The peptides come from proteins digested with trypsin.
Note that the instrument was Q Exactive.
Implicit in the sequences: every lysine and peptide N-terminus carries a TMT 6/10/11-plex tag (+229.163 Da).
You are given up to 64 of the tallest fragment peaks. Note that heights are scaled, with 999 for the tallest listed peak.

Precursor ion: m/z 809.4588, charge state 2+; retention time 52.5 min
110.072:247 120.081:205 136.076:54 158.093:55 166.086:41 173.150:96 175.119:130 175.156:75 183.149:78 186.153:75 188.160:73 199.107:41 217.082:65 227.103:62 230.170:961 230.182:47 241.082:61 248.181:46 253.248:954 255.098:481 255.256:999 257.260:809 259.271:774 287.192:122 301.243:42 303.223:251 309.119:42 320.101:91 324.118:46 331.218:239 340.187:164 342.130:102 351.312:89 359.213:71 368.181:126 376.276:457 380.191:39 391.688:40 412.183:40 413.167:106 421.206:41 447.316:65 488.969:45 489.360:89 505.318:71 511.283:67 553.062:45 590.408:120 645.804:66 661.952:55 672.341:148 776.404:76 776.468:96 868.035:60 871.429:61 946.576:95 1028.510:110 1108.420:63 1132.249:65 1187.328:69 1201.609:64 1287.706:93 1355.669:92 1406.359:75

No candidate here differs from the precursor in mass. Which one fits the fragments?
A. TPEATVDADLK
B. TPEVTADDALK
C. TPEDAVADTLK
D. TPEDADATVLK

Answer: C
Matched ions (b and y): 4 for A, 4 for B, 9 for C and 6 for D.

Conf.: 99%
Peaks accounted for:
ion	m/z
y1+	376.28
y2+	489.36
y3+	590.41
y5+	776.47
y7+	946.58
y10+	1287.71
b1+	331.22
b4+	672.34
b8+	1028.51
a1+	303.22
cleaved tag	230.17